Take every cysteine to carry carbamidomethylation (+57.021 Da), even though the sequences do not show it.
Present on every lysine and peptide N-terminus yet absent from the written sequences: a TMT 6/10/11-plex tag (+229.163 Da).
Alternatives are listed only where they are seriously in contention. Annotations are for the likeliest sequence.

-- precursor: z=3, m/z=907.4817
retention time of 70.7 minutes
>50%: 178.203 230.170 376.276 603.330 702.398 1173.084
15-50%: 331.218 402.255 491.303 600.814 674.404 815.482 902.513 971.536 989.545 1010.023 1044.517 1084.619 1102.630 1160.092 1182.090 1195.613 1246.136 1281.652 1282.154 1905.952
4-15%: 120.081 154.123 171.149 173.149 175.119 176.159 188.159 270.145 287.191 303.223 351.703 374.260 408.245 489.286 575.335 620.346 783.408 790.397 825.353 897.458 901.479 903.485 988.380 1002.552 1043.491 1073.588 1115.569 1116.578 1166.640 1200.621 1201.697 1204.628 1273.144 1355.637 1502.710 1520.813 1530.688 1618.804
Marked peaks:
m/z 120.081: imm. F
m/z 230.170: intact tag
m/z 303.223: a1
m/z 331.218: b1
m/z 374.260: a2
m/z 376.276: y1
m/z 402.255: b2
m/z 489.286: b3
m/z 491.303: y2
m/z 575.335: a4
m/z 600.814: y7^2+
m/z 603.330: b4
m/z 620.346: y3
m/z 674.404: a5
m/z 702.398: b5
m/z 783.408: y4
m/z 815.482: b6
m/z 897.458: y5
m/z 901.479: precursor-H2O^3+
m/z 902.513: b7
m/z 903.485: b15-H2O^2+
m/z 971.536: b8-H2O
m/z 989.545: b8
m/z 1010.023: y15^2+
m/z 1044.517: y6
m/z 1084.619: b9-H2O
m/z 1102.630: b9
m/z 1115.569: b18^2+
m/z 1116.578: y17^2+
m/z 1160.092: y18^2+
m/z 1173.084: b19^2+
m/z 1195.613: y19^2+
m/z 1200.621: y7
m/z 1201.697: b10
m/z 1355.637: y9-NH3
m/z 1502.710: y10-NH3
m/z 1520.813: b13
m/z 1618.804: y11
m/z 1905.952: y14
Assignment: TASNVISSIVFGDRFNYEDK
Probability: 0.99
PTMs: only the fixed ones; Chemical formula: C116[13C]8H192N28[15N]2O38; Theoretical neutral mass: 2719.4223 Da; Mass error: +0.4 ppm; Intensity explained: 69%; Bond coverage: 17 of 19; Source protein: Cytochrome P450 2A12 (Cyp2a12, P56593); Taxon: Mus musculus; Neutral mass: 2719.423 Da

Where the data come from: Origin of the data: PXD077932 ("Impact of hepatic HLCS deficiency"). Sample origin: Mus musculus. The digest was prepared with trypsin. Acquisition details: instrument Orbitrap Fusion Lumos, fragmentation HCD.